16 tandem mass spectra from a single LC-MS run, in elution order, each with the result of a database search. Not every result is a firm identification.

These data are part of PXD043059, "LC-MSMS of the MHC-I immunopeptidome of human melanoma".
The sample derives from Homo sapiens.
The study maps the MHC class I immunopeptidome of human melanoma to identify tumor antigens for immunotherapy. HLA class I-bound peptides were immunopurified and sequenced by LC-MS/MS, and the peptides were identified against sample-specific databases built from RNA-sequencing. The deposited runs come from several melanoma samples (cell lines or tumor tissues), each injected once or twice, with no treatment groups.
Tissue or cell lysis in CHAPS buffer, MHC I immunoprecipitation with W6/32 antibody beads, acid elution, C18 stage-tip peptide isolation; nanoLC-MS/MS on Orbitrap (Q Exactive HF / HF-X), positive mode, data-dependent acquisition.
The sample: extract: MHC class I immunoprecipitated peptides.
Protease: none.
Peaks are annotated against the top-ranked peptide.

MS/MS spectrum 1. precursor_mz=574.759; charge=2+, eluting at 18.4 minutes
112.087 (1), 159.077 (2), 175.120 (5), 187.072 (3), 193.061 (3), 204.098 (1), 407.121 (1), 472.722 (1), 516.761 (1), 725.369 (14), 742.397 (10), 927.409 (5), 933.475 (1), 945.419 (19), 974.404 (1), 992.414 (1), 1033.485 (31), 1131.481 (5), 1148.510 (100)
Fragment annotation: none made
Interpretation: unknown

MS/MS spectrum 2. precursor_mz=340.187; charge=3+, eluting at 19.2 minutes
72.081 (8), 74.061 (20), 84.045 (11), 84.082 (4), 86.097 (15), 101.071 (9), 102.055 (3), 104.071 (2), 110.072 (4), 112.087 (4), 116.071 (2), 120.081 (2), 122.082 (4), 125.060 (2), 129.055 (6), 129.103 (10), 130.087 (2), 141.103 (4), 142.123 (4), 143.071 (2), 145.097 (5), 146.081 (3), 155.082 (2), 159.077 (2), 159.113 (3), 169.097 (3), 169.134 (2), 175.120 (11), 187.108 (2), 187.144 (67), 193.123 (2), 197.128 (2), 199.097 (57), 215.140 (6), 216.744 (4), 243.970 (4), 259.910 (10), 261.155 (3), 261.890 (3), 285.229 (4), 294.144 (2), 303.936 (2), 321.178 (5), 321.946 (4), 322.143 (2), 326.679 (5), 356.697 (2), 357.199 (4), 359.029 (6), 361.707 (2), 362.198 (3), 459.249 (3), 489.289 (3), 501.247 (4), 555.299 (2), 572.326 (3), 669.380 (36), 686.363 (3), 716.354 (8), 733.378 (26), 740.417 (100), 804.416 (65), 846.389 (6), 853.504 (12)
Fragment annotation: 740.417 y7-CH4SO; 187.144 a2; 804.416 y7; 669.380 y6-CH4SO; 733.378 y6; 74.061 a1; 86.097 immonium L/I; 853.504 y8-CH4SO; 175.120 y1; 716.354 y6-NH3; 215.140 b2; 112.087 immonium R-NH3; 459.249 y8++; 489.289 y4; 572.326 y5-CH4SO; 197.128 b2-H2O
Interpretation: TIAPM[Oxidation]GTRR
Reliability: fairly high, 95%
Matched intensity: 61%

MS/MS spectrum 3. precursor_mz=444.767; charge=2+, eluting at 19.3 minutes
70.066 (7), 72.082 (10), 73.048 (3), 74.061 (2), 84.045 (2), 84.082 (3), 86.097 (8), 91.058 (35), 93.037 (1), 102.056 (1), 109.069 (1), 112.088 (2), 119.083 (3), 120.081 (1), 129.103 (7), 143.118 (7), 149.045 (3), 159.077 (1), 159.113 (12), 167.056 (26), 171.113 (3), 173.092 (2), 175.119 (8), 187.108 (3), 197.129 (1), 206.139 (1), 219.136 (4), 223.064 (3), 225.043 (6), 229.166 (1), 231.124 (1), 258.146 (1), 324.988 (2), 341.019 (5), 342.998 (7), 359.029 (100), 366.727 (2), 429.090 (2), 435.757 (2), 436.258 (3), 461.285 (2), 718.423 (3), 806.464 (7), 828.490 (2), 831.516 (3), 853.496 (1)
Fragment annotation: none made
Interpretation: no peptide assigned

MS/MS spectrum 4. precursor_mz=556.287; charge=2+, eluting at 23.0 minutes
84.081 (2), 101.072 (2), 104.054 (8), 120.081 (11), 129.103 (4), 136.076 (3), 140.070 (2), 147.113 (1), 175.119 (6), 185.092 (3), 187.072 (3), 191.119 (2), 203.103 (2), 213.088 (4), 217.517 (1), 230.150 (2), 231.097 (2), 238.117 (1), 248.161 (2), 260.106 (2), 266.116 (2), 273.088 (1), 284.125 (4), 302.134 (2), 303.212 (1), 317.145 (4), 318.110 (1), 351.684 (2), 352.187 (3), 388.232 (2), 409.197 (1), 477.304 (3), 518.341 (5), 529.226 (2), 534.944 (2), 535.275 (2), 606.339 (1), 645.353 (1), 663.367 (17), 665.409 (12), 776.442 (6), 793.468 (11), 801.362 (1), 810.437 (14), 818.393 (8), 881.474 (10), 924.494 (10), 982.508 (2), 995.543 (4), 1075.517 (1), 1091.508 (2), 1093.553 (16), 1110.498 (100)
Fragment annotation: 663.367 y6; 810.437 y7; 120.081 immonium F; 881.474 y8; 213.088 b2-H2O; 129.103 y1-H2O; 284.125 b3-H2O; 477.304 y4; 230.150 y2-H2O; 203.103 a2; 231.097 b2; 982.508 y9; 84.081 immonium K-NH3; 302.134 b3; 248.161 y2; 147.113 y1; 645.353 y6-H2O; 606.339 y5
Interpretation: ETAFGETKTK
Reliability: high, 99%
Matched intensity: 26%

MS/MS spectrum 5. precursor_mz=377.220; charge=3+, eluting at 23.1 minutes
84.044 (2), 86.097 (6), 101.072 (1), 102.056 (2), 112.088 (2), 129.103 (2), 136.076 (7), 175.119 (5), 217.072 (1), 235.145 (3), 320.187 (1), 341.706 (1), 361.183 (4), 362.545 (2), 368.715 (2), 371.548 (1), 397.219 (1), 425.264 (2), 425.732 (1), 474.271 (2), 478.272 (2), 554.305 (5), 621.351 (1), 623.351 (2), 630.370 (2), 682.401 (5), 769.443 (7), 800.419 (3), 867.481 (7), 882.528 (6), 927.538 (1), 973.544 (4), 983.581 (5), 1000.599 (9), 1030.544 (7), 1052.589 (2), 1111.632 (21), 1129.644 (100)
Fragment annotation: 1129.644 p; 1000.599 y8; 769.443 y6-NH3; 882.528 y7-NH3; 86.097 immonium L/I; 175.119 y1; 983.581 y8-NH3; 361.183 y3; 630.370 y5; 84.044 immonium E-H2O; 474.271 y4; 102.056 a1; 112.088 immonium R-NH3; 478.272 b8++; 320.187 b5-NH3++; 371.548 p-NH3+++
Interpretation: ETIRRLGER
Reliability: fairly high, 90%
Matched intensity: 66%

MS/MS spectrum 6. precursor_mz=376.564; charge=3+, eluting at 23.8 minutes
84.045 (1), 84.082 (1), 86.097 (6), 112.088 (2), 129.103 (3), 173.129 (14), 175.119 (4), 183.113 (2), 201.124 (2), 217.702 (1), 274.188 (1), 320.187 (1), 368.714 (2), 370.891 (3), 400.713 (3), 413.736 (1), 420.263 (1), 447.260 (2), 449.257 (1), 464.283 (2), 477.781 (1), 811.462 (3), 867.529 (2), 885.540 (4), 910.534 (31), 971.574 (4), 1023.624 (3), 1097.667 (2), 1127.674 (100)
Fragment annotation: 1127.674 p; 910.534 y7-NH3; 173.129 a2; 86.097 immonium L/I; 175.119 y1; 811.462 y6-NH3; 1023.624 y8-NH3; 370.891 p-NH3+++; 464.283 y7++; 183.113 b2-H2O; 201.124 b2; 112.088 immonium R-NH3; 420.263 b7++
Interpretation: SIVRINRNR
Reliability: fairly high, 90%
Matched intensity: 85%

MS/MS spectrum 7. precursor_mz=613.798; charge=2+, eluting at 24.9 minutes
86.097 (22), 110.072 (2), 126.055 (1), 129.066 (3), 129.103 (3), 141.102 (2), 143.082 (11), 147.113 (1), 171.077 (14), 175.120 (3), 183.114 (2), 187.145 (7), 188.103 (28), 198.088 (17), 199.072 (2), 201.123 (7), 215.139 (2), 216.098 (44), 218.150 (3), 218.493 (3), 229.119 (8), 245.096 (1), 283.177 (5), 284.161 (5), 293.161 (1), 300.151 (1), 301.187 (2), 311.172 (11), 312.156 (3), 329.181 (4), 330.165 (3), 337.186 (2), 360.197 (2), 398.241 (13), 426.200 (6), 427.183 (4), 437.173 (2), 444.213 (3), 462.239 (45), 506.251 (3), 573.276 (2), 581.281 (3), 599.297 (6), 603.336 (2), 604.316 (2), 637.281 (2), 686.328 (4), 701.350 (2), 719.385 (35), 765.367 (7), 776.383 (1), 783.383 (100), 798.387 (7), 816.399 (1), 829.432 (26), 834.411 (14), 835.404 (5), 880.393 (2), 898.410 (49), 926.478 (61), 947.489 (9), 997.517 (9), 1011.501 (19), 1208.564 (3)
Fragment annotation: 783.383 y7; 898.410 y8; 462.239 y4; 216.098 b2; 719.385 y7-CH4SO; 188.103 a2; 86.097 immonium L/I; 1011.501 y9; 198.088 b2-H2O; 834.411 y8-CH4SO; 398.241 y4-CH4SO; 311.172 b3-H2O; 229.119 internal ID; 187.145 internal TI-CO; 201.123 y2-NH3; 426.200 b4-H2O; 599.297 y5; 427.183 b4-NH3; 329.181 b3; 686.328 y6; 129.103 y1-H2O; 444.213 b4; 312.156 b3-NH3; 330.165 internal TID; 218.150 y2; 506.251 y9++; 880.393 y8-H2O; 215.139 internal TI; 110.072 immonium H; 199.072 b2-NH3; 301.187 a3; 637.281 internal PSHPM[Oxidation]A; 300.151 y5++; 147.113 y1; 245.096 internal PM[Oxidation]
Interpretation: NTIDPSHPM[Oxidation]AK
Reliability: high, 99%
Matched intensity: 71%

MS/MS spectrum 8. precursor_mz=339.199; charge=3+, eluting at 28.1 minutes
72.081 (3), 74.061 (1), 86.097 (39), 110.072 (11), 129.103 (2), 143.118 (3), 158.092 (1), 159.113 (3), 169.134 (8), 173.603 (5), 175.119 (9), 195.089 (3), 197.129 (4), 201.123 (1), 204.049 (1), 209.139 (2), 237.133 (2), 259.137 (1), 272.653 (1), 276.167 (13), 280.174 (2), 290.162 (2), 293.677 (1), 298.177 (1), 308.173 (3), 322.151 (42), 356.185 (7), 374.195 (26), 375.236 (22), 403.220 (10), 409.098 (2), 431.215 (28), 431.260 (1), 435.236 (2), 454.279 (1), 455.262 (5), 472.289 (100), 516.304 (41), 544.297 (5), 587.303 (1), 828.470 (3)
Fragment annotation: 472.289 y4; 516.304 a5; 86.097 immonium L/I; 431.215 b4; 374.195 b3; 375.236 y3; 276.167 y2; 110.072 immonium H; 403.220 a4; 175.119 y1; 169.134 internal PV-CO; 356.185 b3-H2O; 544.297 b5; 455.262 y4-NH3; 197.129 internal PV; 308.173 internal HGL; 195.089 internal HG; 72.081 immonium V; 209.139 a2; 237.133 b2; 298.177 internal PVT; 259.137 y2-NH3; 454.279 y4-H2O; 158.092 y1-NH3; 272.653 b5++; 74.061 immonium T; 201.123 internal VT
Interpretation: HVHGLPVTR
Reliability: high, 99%
Matched intensity: 83%

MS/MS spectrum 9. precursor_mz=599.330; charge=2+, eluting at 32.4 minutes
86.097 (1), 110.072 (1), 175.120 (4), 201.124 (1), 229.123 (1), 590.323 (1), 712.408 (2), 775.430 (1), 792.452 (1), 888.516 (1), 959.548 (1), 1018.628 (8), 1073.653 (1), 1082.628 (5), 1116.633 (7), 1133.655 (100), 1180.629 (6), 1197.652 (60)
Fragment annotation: 1197.652 p; 1018.628 y8-CH4SO; 1082.628 y8; 175.120 y1; 201.124 a2; 86.097 immonium L/I; 110.072 immonium H; 959.548 b8-CH4SO; 590.323 p-H2O++
Interpretation: DIIQRM[Oxidation]HLR
Reliability: fairly high, 90%
Matched intensity: 41%

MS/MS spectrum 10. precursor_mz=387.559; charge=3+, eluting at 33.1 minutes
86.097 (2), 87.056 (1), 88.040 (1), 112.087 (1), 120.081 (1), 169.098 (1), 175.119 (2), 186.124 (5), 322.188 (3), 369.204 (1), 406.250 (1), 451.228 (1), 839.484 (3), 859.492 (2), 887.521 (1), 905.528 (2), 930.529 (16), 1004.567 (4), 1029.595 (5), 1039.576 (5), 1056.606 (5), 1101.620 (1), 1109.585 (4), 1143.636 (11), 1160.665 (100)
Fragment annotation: 1160.665 p; 930.529 y7-NH3; 186.124 a2; 1029.595 y8-NH3; 322.188 y2; 839.484 b7; 859.492 y6-NH3; 175.119 y1; 86.097 immonium L/I; 87.056 a1; 112.087 immonium R-NH3; 451.228 y3; 120.081 immonium F
Interpretation: NVARRIEFR
Reliability: fairly high, 90%
Matched intensity: 79%

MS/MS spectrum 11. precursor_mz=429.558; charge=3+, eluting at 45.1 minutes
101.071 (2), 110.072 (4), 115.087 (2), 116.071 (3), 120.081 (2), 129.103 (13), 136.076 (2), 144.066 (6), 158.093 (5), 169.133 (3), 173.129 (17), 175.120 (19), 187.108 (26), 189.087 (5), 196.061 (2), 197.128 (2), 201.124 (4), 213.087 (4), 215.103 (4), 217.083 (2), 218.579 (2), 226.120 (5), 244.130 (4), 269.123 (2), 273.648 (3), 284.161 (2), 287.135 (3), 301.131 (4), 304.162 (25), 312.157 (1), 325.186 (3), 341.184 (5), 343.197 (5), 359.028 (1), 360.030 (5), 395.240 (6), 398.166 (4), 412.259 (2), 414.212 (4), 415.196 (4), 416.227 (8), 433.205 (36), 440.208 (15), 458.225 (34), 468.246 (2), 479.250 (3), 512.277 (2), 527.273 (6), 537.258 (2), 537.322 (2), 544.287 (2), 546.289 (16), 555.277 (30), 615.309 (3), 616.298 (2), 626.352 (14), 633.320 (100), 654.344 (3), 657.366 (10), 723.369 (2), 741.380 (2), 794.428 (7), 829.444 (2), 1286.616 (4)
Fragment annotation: 633.320 y5; 433.205 y3; 458.225 b4; 555.277 b5; 187.108 a2; 304.162 y2; 175.120 y1; 173.129 internal SI-CO; 546.289 y4; 626.352 a6; 343.197 b3; 341.184 internal KDP; 158.093 y1-NH3; 215.103 b2; 244.130 internal KD; 415.196 y3-H2O; 201.124 internal SI; 213.087 internal DP; 654.344 b6; 615.309 y5-H2O; 169.133 internal PV-CO; 325.186 b3-H2O; 287.135 y2-NH3; 273.648 y4++; 284.161 internal PVS; 829.444 y7; 616.298 y5-NH3; 197.128 internal PV; 741.380 b7; 723.369 b7-H2O; 312.157 internal DPV
Interpretation: DVKDPVSIEER
Reliability: high, 99%
Matched intensity: 73%

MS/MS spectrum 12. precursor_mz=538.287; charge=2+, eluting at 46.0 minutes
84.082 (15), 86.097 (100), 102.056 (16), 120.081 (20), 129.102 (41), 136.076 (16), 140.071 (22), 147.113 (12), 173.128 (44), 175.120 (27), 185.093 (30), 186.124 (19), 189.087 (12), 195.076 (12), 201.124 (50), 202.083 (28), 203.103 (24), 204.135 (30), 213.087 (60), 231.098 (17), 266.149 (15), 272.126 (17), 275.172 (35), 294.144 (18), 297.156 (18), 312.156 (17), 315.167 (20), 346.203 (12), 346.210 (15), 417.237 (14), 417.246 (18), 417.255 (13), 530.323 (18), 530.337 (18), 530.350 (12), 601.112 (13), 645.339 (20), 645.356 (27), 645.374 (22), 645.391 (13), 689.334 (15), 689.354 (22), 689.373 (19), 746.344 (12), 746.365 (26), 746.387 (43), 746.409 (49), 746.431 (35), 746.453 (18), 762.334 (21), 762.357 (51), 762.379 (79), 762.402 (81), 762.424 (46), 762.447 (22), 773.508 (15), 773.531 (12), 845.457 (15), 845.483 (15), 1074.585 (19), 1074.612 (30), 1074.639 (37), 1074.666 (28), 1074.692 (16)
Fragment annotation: 86.097 immonium L/I; 213.087 b2-H2O; 746.409 y8; 129.102 y1-H2O; 275.172 y3; 204.135 y2; 645.356 y7; 203.103 a2; 186.124 y2-H2O; 417.246 y5; 312.156 b3-H2O; 231.098 b2; 102.056 a1; 84.082 immonium K-NH3; 845.483 y9; 346.210 y4; 147.113 y1
Interpretation: ETVTDLAAAGK
Reliability: high, 99%
Matched intensity: 30%

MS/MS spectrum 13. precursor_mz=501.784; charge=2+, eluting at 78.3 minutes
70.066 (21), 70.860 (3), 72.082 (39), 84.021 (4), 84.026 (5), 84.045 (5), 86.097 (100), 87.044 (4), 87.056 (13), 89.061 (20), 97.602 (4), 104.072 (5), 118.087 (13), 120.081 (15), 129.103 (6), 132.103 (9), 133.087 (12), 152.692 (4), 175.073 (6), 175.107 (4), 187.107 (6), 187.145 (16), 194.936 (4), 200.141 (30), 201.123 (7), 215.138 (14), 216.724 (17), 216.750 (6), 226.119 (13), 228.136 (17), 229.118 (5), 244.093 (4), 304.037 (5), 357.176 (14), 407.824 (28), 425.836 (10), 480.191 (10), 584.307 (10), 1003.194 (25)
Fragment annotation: none made
Interpretation: no reliable match

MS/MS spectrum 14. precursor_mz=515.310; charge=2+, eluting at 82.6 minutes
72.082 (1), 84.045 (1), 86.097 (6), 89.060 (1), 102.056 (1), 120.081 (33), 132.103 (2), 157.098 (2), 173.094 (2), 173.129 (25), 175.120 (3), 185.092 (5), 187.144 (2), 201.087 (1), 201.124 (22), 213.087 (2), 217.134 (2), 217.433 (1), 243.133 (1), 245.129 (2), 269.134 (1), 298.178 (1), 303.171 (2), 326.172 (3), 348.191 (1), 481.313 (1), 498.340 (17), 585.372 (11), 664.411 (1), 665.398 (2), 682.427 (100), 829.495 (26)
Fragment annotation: 682.427 y6; 120.081 immonium F; 829.495 y7; 173.129 a2; 201.124 b2; 498.340 y4; 585.372 y5; 86.097 immonium L/I; 185.092 internal PS; 175.120 y1; 217.134 internal FP-CO; 157.098 internal PS-CO; 245.129 internal FP; 665.398 y6-NH3; 348.191 b3; 664.411 y6-H2O; 481.313 y4-NH3; 298.178 internal SPI
Interpretation: SLFPSPILR
Reliability: high, 99%
Matched intensity: 92%

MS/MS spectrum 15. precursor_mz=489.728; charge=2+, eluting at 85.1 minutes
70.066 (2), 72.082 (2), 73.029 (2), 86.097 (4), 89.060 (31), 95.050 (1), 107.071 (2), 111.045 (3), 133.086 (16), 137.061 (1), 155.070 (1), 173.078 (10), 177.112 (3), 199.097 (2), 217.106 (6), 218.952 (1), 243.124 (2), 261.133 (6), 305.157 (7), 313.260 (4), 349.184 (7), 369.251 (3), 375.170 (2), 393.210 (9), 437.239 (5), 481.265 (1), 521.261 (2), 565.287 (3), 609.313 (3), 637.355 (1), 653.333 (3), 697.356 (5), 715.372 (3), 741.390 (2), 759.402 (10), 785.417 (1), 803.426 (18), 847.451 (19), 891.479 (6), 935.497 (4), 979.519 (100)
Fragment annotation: none made
Interpretation: unidentified

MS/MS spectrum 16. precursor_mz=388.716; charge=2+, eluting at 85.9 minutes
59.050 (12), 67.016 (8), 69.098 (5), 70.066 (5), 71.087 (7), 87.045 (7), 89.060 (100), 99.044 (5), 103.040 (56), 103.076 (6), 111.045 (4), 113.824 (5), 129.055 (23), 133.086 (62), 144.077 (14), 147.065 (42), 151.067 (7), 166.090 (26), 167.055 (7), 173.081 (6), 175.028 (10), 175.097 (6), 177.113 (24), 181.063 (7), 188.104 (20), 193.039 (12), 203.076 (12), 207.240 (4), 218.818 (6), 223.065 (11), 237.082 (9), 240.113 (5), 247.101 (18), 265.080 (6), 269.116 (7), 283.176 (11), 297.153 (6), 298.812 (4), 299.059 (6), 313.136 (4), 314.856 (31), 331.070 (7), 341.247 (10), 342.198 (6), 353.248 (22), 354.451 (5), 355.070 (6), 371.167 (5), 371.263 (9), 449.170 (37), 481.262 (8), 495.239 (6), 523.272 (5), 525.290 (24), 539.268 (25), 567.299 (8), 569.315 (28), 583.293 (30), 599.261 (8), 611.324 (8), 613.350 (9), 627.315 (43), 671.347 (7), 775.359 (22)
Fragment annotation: none made
Interpretation: unassigned